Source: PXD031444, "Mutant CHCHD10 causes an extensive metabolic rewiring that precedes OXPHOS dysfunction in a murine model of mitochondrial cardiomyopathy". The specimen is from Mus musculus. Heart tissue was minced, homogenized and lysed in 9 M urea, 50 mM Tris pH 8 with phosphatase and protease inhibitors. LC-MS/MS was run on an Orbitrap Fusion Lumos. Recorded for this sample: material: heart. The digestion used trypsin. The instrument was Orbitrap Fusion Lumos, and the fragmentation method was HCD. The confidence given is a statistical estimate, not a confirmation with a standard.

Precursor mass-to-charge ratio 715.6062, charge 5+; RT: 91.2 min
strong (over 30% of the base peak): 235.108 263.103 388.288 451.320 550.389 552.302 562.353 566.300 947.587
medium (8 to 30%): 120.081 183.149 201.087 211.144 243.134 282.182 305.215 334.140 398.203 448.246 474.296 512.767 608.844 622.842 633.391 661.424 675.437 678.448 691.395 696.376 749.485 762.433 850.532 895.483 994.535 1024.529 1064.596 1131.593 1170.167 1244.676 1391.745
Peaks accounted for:
- 451.32: y1
- 235.11: a2
- 550.39: y2
- 263.10: b2
- 562.35: internal EK[TMTpro]
- 947.59: y6
- 120.08: F immonium
- 633.39: internal AEK[TMTpro]
- 183.15: internal PI-CO
- 678.45: y3
- 305.22: tag ion
- 474.30: y6++
- 334.14: b3
- 749.49: y4
- 691.40: internal EK[TMTpro]E
- 762.43: internal AEK[TMTpro]E
- 512.77: b6++
- 282.18: internal PIA
- 201.09: internal AE
- 1024.53: b6
- 448.25: b5++
- 398.20: internal PTAQ
- 211.14: internal PI
- 661.42: y3-NH3
- 1064.60: y16++
- 850.53: y5
- 895.48: b5
- 243.13: internal EL
- 675.44: internal K[TMTpro]EL
Proposed peptide: DFAEK[TMTpro]ELVPIAAQLDREHLFPTAQVK[TMTpro]
Probability: 0.90
Mass error: +2.6 ppm
Neutral mass: 3572.995 Da
Order taken from the database: D1-F2, E4-K5, L7-I10, A11-F20